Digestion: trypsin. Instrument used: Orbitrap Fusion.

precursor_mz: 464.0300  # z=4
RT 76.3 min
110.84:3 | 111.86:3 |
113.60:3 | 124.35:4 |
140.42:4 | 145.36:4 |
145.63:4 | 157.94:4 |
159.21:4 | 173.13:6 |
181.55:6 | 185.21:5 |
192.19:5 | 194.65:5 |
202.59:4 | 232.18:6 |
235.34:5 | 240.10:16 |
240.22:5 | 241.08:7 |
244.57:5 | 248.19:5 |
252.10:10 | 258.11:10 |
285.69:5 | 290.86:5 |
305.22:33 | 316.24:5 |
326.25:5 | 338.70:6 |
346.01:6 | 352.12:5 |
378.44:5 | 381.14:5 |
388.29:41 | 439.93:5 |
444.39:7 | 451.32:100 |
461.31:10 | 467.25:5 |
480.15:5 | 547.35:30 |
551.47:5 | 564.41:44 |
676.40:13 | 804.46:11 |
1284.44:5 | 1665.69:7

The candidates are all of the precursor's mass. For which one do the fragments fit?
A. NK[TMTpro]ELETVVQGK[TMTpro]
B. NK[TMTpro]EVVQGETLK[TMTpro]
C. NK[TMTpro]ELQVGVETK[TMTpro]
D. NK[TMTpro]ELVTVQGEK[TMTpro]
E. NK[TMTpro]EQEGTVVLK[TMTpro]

NK[TMTpro]EQEGTVVLK[TMTpro], option E. Matching b and y ions: 4 for A, 5 for B, 4 for C, 4 for D and 7 for E.

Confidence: 99%
Fragment matches: y1+ at 451.32, y2+ at 564.41, b2+ at 547.35, b3+ at 676.40, b3++ at 338.70, b4+ at 804.46, b5++ at 467.25, internal EQ-H2O at 240.10, internal EQ at 258.11, whole tag at 305.22